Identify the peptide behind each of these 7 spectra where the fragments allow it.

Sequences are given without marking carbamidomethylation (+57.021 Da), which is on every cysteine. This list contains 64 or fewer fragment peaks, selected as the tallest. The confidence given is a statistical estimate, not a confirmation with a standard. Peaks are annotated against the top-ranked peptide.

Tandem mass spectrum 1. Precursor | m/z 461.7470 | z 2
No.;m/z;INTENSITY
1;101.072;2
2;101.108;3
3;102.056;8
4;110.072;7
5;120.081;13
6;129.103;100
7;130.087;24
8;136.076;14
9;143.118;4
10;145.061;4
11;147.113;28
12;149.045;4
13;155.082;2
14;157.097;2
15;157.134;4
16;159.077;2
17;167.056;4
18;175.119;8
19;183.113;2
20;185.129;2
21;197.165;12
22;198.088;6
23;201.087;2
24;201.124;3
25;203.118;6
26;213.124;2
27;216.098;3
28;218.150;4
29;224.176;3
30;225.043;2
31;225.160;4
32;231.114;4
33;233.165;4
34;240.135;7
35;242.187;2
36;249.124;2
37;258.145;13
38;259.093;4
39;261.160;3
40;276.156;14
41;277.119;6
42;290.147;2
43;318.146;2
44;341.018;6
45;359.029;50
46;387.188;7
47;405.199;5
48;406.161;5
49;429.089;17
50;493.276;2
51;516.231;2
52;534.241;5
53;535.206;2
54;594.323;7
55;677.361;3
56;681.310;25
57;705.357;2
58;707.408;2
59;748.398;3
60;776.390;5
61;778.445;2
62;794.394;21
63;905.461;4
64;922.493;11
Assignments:
y1-H2O: 129.103
y1: 147.113
y5: 681.310
y1-NH3: 130.087
y6: 794.394
y2: 276.156
F immonium: 120.081
y2-H2O: 258.145
p: 922.493
E immonium: 102.056
y3-H2O: 387.188
int. FEE: 406.161
y3: 405.199
y4: 534.241
b6: 776.390
b2-NH3: 225.160
a1: 101.108
b2-H2O: 224.176
y4-H2O: 516.231
b2: 242.187
int. FEEE: 535.206
Candidate sequences:
1) KLFEEEK 0.98

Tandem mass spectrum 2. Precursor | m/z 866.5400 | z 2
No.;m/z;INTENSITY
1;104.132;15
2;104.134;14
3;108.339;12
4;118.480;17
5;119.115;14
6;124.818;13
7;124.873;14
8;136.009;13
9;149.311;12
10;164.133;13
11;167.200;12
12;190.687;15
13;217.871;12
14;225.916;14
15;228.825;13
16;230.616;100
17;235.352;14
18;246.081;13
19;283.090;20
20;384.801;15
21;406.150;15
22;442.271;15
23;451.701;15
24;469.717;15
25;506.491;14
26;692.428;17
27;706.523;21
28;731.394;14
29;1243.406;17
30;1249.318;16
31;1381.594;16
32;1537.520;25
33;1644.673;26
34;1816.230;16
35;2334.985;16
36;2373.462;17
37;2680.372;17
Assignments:
y4: 442.271
Candidate sequences:
1) TPTLPSVLRLVLPTPK 0.60

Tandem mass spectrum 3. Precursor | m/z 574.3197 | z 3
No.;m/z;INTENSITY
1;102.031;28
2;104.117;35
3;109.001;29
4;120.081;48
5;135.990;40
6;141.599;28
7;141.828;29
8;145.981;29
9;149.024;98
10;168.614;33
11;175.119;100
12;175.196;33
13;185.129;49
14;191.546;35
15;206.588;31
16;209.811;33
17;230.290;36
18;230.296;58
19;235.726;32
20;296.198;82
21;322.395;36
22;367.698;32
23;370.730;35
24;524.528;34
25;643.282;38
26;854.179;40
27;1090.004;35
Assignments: no assignments
Candidate sequences: no confident match

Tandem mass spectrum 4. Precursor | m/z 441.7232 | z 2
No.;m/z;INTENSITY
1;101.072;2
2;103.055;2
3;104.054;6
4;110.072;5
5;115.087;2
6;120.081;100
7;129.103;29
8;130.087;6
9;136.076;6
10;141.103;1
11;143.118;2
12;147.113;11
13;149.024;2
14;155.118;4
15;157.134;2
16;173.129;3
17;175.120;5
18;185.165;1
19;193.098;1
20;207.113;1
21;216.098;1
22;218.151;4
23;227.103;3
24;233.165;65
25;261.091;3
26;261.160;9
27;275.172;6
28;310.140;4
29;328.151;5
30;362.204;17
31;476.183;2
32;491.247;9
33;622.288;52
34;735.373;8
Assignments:
F immonium: 120.081
a2: 233.165
y6: 622.288
y1-H2O: 129.103
y4: 362.204
y1: 147.113
b2: 261.160
y5: 491.247
y7: 735.373
y1-NH3: 130.087
y3: 275.172
M immonium: 104.054
y2: 218.151
int. ME: 261.091
int. SGA: 216.098
Candidate sequences:
1) FIMESGAK 0.99

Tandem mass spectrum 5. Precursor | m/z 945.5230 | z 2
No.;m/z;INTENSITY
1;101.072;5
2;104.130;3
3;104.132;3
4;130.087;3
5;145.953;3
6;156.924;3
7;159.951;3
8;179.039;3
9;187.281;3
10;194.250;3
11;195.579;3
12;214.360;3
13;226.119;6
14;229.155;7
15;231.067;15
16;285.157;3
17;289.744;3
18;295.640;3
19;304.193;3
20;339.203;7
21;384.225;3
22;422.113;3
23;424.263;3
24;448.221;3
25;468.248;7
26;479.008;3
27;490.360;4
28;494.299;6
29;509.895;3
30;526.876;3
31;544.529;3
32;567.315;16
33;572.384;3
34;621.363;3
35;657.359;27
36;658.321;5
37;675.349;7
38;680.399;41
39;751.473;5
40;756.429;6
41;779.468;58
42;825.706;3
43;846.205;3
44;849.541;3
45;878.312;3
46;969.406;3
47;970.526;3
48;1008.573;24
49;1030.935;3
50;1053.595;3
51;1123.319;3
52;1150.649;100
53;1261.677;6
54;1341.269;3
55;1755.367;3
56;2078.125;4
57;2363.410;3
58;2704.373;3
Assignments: no assignments
Candidate sequences: unidentified

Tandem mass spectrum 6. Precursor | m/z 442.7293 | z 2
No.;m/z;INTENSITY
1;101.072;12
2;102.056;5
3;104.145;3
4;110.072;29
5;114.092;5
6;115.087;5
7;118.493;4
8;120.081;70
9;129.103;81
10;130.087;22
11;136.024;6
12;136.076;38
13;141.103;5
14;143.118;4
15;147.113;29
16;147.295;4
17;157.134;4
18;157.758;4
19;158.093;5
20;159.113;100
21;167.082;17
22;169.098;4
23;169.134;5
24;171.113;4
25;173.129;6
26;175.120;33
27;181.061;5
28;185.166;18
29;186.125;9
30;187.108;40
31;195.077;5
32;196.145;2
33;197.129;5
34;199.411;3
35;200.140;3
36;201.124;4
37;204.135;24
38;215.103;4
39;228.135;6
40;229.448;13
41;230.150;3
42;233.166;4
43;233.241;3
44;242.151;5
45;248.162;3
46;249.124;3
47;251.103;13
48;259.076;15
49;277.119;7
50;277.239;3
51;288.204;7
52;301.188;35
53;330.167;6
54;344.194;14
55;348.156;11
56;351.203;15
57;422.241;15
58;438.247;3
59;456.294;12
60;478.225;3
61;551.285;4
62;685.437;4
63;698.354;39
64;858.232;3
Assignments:
a2: 159.113
y1-H2O: 129.103
F immonium: 120.081
b2: 187.108
y6: 698.354
y1: 147.113
y2: 204.135
y1-NH3: 130.087
y4: 422.241
y3: 351.203
int. FEA: 348.156
y2-H2O: 186.125
int. FE: 277.119
E immonium: 102.056
y5: 551.285
b2-H2O: 169.098
int. FE-CO: 249.124
Candidate sequences:
1) SVFEAFGK 0.95

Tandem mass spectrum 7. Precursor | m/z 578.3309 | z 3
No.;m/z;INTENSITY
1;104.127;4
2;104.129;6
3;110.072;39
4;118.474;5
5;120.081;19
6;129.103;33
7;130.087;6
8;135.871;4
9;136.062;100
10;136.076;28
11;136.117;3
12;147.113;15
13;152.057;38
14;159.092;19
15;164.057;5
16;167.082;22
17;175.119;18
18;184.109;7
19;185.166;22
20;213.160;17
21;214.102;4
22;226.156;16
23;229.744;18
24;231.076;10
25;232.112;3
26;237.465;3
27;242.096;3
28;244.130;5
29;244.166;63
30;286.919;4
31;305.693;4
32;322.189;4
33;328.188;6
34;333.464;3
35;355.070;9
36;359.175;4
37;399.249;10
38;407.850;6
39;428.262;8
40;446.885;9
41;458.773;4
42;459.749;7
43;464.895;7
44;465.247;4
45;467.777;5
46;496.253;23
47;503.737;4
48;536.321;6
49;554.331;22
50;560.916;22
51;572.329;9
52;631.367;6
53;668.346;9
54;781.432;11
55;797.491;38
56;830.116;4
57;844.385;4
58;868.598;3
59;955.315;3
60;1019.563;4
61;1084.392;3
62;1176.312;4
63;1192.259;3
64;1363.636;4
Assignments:
y2: 244.166
H immonium: 110.072
y8: 797.491
y1-H2O: 129.103
int. PGKATV: 554.331
y2-H2O: 226.156
y1: 147.113
b7-H2O: 781.432
y8²⁺: 399.249
b6-H2O: 668.346
p-H2O³⁺: 572.329
b8-H2O²⁺: 459.749
y12²⁺: 631.367
int. VID: 328.188
y1-NH3: 130.087
y9²⁺: 467.777
int. DVLH: 465.247
y9-H2O²⁺: 458.773
b3: 359.175
a2: 232.112
b2-H2O: 242.096
Candidate sequences:
1) QMVIDVLHPGKATVPK 0.90

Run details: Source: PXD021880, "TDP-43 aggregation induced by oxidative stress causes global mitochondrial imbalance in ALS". Organism of origin: Mus musculus. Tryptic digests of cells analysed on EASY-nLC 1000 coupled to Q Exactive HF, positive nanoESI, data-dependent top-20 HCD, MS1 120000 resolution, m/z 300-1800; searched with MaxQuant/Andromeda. The enzyme used for digestion was trypsin. Note that the instrument was Q Exactive HF. Fragments with a clear isotope pattern were recalculated as singly charged ions.